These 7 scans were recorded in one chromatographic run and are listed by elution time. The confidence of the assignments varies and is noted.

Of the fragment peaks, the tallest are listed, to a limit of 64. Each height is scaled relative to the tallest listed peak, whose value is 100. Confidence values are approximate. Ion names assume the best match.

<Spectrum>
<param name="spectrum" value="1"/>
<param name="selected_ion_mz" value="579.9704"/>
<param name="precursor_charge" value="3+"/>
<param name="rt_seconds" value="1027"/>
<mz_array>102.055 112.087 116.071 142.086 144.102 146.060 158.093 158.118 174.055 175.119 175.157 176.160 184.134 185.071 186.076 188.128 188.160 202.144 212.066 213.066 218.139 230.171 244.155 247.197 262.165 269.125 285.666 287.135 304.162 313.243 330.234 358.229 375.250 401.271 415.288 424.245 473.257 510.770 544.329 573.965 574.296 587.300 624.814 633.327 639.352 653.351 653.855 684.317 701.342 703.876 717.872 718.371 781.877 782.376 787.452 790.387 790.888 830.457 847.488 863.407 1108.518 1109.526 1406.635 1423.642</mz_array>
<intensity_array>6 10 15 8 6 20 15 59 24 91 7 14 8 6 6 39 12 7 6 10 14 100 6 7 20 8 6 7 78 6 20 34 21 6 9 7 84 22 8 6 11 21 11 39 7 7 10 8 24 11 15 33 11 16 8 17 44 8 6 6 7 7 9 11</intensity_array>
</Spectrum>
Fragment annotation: y1+ = 175.119, y2+ = 304.162, y5+ = 847.488, y5++ = 424.245, y8++ = 633.327, b1+ = 358.229, b2+ = 473.257, b3+ = 587.300, b4+ = 701.342, b7++ = 653.351, b8++ = 717.872, y1-NH3+ = 158.093, y2-NH3+ = 287.135, y5-NH3+ = 830.457, y6-NH3++ = 510.770, y8-NH3++ = 624.814, b4-NH3+ = 684.317, a1+ = 330.234, precursor-H2O+++ = 573.965, precursor-NH3+++ = 574.296, internal GK[TMT6plex] = 415.288, internal GK[TMT6plex]E = 544.329, E immonium = 102.055, R-NH3 immonium = 112.087, cleaved tag = 230.171, b7++ iso1 = 653.855
Top candidate: [TMT6plex]-QDNNW[Trp->Kynurenin]GK[TMT6plex]EER - 90%
Precursor error: +2.7 ppm; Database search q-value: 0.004; Protein: Galectin-3 (Lgals3, P16110); Location: 191-200; Organism: Mus musculus

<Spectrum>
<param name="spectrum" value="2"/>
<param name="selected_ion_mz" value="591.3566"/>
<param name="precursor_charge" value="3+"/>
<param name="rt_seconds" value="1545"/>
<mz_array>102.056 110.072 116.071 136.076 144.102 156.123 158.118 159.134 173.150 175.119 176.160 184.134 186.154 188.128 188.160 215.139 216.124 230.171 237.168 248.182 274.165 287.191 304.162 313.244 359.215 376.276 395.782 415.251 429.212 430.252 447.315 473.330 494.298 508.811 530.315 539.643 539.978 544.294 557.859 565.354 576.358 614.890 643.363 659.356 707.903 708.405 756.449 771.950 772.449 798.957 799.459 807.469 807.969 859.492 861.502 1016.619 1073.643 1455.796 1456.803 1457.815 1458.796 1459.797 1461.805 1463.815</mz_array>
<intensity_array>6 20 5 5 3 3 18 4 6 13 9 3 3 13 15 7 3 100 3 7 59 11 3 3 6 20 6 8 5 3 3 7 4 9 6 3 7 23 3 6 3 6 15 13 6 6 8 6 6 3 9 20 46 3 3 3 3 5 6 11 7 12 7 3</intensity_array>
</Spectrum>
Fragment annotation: y1+ = 376.276, y3+ = 530.315, y4+ = 659.356, y5+ = 1016.619, y5++ = 508.811, y6++ = 565.354, y7++ = 614.890, b1+ = 287.191, b2+ = 415.251, b3+ = 544.294, b4+ = 643.363, b5+ = 756.449, E immonium = 102.056, cleaved tag = 230.171
Top candidate: [TMT6plex]-GQEVIK[TMT6plex]ED[Dehydrated]GK[TMT6plex] - 85%; other - 15%
Precursor error: +1.8 ppm; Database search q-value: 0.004; Protein: Titin (Ttn, A2ASS6); Location: 4848-4857; Organism: Mus musculus

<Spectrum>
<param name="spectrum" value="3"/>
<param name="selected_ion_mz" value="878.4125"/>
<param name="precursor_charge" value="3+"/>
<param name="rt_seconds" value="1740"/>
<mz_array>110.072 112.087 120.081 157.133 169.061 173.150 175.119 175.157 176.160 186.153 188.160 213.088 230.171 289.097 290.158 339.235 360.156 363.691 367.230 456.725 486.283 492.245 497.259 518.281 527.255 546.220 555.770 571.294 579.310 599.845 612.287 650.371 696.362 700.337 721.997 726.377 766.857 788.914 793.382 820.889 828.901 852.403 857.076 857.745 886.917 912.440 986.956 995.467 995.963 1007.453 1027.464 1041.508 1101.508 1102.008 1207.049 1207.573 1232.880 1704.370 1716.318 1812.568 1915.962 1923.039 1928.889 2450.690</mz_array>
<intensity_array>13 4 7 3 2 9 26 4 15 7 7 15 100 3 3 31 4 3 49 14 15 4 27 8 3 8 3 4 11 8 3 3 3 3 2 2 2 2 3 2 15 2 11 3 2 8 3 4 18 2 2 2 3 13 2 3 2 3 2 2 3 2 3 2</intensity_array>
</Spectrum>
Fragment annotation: y1+ = 175.119, y17++ = 1027.464, b1+ = 367.230, b3+ = 579.310, b3++ = 290.158, b4+ = 726.377, b4++ = 363.691, b6+ = 912.440, b6++ = 456.725, b7++ = 492.245, y4-NH3+ = 571.294, y5-NH3+ = 700.337, y8-NH3+ = 1041.508, y17-CH4SO++ = 995.467, a1+ = 339.235, internal AC[Carbamidomethyl]G = 289.097, internal PDF = 360.156, internal PDFAD = 546.220, H immonium = 110.072, R-NH3 immonium = 112.087, F immonium = 120.081, cleaved tag = 230.171, y17-CH4SO++ iso1 = 995.963
Top candidate: [TMT6plex]-HPDFADAC[Carbamidomethyl]GLM[Oxidation]NNNIEEQRR at M+1 - 70%; other - 30%

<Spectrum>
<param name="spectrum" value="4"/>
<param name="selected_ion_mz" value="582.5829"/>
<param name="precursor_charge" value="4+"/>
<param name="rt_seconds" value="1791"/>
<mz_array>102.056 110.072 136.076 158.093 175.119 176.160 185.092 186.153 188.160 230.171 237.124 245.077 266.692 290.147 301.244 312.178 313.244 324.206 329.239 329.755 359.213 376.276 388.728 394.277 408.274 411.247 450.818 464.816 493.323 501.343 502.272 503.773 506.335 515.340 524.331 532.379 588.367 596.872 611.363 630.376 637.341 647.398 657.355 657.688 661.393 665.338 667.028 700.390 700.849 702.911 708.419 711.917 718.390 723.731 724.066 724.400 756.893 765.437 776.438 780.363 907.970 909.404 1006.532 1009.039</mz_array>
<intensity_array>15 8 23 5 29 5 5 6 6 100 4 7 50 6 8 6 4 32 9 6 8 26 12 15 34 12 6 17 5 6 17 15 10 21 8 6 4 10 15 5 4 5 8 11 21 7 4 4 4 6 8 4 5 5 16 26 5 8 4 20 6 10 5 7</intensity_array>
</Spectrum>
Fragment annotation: y1+ = 376.276, y2+ = 532.379, y2++ = 266.692, y3++ = 324.206, y4++ = 388.728, y6+ = 1006.532, y6++ = 503.773, y10++ = 756.893, y12+++ = 667.028, b1+ = 329.239, b3++ = 408.274, b4++ = 464.816, b5++ = 515.340, b6++ = 596.872, b7++ = 661.393, b8++ = 711.917, y3-NH3+ = 630.376, b5-H2O++ = 506.335, b8-H2O++ = 702.911, a1+ = 301.244, precursor+++ = 776.438, internal ED = 245.077, E immonium = 102.056, Y immonium = 136.076, cleaved tag = 230.171
Top candidate: [TMT6plex]-VK[TMT6plex]ELTYQ[Deamidated]TEEDRK[TMT6plex] - 99%
Precursor error: +1.6 ppm; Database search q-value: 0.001

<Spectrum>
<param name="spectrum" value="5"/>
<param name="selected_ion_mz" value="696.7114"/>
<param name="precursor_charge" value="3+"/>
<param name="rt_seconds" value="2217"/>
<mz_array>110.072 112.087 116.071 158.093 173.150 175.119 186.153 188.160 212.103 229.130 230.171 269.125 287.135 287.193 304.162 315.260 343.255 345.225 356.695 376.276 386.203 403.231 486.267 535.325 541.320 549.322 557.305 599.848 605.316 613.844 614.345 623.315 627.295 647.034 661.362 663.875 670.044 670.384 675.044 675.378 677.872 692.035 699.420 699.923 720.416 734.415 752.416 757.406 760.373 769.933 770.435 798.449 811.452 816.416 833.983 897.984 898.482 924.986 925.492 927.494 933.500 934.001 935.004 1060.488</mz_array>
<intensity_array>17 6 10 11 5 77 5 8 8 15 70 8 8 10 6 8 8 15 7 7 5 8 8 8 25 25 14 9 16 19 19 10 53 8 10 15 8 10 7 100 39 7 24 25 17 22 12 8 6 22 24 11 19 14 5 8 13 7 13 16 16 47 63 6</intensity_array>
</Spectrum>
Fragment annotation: y1+ = 175.119, y2+ = 304.162, y3+ = 403.231, b1+ = 287.193, b4+ = 627.295, b6++ = 549.322, b7++ = 613.844, b8++ = 677.872, b9++ = 734.415, b10++ = 769.933, y1-NH3+ = 158.093, y2-NH3+ = 287.135, y3-NH3+ = 386.203, y4-CH4SO+ = 486.267, y5-CH4SO+ = 557.305, y7-CH4SO+ = 798.449, y8-CH4SO+ = 927.494, precursor-CH4SO+++ = 675.378, R-NH3 immonium = 112.087, cleaved tag = 230.171, b7++ iso1 = 614.345, b10++ iso1 = 770.435
Top candidate: [TMT6plex]-GQD[Dehydrated]DLK[TMT6plex]EQLAM[Oxidation]VER - 45%; [TMT6plex]-GQDD[Dehydrated]LK[TMT6plex]EQLAM[Oxidation]VER - 45%
These differ only in where the modification sits.
Protein: Myosin-4 (Myh4, Q5SX39); Location: 1667-1680; Organism: Mus musculus

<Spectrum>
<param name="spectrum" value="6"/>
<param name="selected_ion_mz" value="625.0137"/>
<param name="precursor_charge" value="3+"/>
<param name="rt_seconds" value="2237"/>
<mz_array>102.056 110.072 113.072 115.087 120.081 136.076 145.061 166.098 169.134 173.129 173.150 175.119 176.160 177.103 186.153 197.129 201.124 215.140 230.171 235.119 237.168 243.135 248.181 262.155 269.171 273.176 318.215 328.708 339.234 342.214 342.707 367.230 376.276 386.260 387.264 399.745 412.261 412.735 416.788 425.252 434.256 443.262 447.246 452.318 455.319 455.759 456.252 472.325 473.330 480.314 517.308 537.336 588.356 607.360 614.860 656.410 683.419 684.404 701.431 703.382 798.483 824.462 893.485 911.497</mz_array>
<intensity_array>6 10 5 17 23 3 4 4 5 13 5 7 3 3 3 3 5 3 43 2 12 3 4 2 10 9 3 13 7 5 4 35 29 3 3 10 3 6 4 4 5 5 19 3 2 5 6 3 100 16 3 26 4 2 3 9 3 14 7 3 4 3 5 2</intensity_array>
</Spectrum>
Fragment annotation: y1+ = 376.276, y2+ = 473.330, y2++ = 237.168, y3+ = 588.356, y4+ = 703.382, b1+ = 367.230, b2+ = 480.314, b3+ = 537.336, b3++ = 269.171, b4+ = 684.404, b4++ = 342.707, y2-H2O+ = 455.319, b6-NH3++ = 455.759, a1+ = 339.234, a2+ = 452.318, a4+ = 656.410, internal SL-CO = 173.129, internal SL = 201.124, internal LE-CO = 215.140, internal LE = 243.135, E immonium = 102.056, H immonium = 110.072, F immonium = 120.081, cleaved tag = 230.171
Top candidate: [TMT6plex]-HIGFRSLEDDPK[TMT6plex] at M+1 - 90%
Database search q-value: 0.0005; Protein: Nebulin (Neb, A0A571BF58); Location: 1826-1837; Organism: Mus musculus

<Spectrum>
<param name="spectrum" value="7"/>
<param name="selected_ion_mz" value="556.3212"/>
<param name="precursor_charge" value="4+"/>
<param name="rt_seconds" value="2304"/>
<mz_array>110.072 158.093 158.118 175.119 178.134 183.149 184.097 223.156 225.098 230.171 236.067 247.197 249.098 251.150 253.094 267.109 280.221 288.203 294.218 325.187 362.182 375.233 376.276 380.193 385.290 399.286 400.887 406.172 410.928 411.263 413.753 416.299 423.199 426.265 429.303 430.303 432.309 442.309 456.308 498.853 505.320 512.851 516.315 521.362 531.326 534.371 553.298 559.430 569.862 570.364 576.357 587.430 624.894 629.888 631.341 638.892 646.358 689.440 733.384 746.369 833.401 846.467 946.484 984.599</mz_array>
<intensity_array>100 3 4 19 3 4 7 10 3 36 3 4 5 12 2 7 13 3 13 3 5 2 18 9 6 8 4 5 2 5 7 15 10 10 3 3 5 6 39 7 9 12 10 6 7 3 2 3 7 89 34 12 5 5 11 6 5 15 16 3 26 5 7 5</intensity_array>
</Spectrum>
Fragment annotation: y1+ = 175.119, y2+ = 288.203, y3+ = 516.315, y4+ = 631.341, y5+ = 746.369, y6+ = 833.401, y7+ = 946.484, b1+ = 587.430, b1++ = 294.218, b3++ = 399.286, b4++ = 456.308, b5++ = 512.851, b6++ = 570.364, b7++ = 638.892, b7+++ = 426.265, y1-NH3+ = 158.093, b7-H2O++ = 629.888, a1+ = 559.430, internal HL-CO = 223.156, internal DH-CO = 225.098, internal HL = 251.150, internal DH = 253.094, internal PLN = 325.187, internal PLNID = 553.298, H immonium = 110.072, cleaved tag = 230.171
Top candidate: [TMT6plex]-K[TMT6plex]PLNIDHLSDDK[Succinyl]LR - 75%; other - 25%

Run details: Species sampled: Mus musculus. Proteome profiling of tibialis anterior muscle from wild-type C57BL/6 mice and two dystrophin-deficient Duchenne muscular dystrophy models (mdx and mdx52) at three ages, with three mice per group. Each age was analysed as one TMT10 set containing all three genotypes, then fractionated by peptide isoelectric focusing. Sample conditions: strain: C57BL/6 background; material: tibialis anterior muscle; health: mixed: healthy and Duchenne muscular dystrophy models; time: 80 weeks of age; multiplexed genotypes: wild type, mdx, mdx52 (3 mice each); fraction: IEF fraction 61. Cleavage enzyme: trypsin. Which instrument and fragmentation? Q Exactive and HCD.